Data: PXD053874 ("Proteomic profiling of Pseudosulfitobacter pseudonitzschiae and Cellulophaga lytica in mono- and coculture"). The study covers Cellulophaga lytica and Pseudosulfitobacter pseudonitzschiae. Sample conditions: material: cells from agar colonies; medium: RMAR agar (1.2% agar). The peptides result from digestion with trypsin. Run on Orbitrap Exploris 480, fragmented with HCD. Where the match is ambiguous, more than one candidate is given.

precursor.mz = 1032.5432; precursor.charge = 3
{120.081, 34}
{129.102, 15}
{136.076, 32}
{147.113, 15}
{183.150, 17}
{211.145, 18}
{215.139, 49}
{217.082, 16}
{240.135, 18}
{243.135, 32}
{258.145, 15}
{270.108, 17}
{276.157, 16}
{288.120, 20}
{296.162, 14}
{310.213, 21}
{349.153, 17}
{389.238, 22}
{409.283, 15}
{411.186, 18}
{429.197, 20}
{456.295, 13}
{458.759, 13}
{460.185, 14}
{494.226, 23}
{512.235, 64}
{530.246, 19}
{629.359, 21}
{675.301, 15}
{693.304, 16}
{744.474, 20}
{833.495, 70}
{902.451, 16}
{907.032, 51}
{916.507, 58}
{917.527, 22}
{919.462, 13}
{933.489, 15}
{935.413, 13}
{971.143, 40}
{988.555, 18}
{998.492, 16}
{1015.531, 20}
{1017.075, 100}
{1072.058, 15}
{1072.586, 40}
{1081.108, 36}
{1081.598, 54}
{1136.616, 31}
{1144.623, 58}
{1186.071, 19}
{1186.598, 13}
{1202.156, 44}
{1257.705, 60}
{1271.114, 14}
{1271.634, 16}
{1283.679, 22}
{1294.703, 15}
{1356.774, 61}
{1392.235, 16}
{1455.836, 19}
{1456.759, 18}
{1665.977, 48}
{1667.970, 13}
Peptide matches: {"ELADTYNQQGYFPLVVLLDGDKNILEK": "99%"}
Calculated monoisotopic mass: 3094.5863 Da
Precursor mass error: +6.9 ppm
Intensity explained: 77%
Backbone bonds with an ion: 18 of 26
Protein match: Putative thioredoxin disulfide isomerase (Celly_0392, F0RIA1)
Organism: Cellulophaga lytica
Peaks accounted for:
147.113 y1
276.157 y2
389.238 y3
744.474 y6
916.507 y8
458.759 y8++
1144.623 y10
1257.705 y11
629.359 y11++
1356.774 y12
1455.836 y13
1665.977 y15
833.495 y15++
907.032 y16++
988.555 y17++
1017.075 y18++
1081.108 y19++
1202.156 y21++
1283.679 y22++
243.135 b2
429.197 b4
530.246 b5
693.304 b6
935.413 b8
129.102 y1-H2O
258.145 y2-H2O
1072.586 y19-NH3++
1136.616 y20-NH3++
296.162 b3-H2O
411.186 b4-H2O
512.235 b5-H2O
675.301 b6-H2O
215.139 a2
183.150 internal PL-CO
211.145 internal PL
217.082 internal DT
270.108 internal ADT-H2O
288.120 internal ADT
310.213 internal PLV
349.153 internal QGY
409.283 internal PLVV
120.081 Imm-F
136.076 Imm-Y